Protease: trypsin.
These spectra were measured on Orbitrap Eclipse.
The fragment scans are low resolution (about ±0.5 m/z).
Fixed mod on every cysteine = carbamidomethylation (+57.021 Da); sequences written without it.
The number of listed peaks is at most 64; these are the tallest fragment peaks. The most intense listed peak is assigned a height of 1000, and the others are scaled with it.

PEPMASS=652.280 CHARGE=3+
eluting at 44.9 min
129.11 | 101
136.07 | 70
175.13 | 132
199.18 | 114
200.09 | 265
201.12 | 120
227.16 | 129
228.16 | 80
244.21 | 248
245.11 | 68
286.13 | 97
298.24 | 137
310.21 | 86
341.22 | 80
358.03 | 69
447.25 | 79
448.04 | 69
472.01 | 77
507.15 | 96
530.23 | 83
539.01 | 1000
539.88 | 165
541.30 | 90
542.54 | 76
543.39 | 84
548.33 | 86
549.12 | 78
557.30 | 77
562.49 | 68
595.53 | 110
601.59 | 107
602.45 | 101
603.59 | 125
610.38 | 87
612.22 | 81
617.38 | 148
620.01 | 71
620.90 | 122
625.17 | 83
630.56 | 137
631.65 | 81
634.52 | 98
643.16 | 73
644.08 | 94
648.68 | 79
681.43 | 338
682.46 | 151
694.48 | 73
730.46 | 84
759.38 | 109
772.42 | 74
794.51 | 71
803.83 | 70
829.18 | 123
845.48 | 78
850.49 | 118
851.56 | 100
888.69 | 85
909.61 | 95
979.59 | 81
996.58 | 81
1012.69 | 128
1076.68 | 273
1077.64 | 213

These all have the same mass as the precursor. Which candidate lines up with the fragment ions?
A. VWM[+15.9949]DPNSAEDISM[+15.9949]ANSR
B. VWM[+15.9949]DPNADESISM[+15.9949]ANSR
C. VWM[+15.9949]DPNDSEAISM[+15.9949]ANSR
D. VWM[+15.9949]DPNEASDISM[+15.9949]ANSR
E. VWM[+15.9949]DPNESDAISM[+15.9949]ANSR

Option D, VWM[+15.9949]DPNEASDISM[+15.9949]ANSR. A count of matched b and y ions gives 9 for A, 8 for B, 9 for C, 11 for D and 9 for E.

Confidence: 99%
Ions assigned:
175.13,y1
244.21,y2-H2O
286.13,b2
341.22,y6^2+
447.25,y4
530.23,b4-H2O
548.33,b4
681.43,y6 or b12^2+
759.38,b6
794.51,y7
909.61,y8
996.58,y9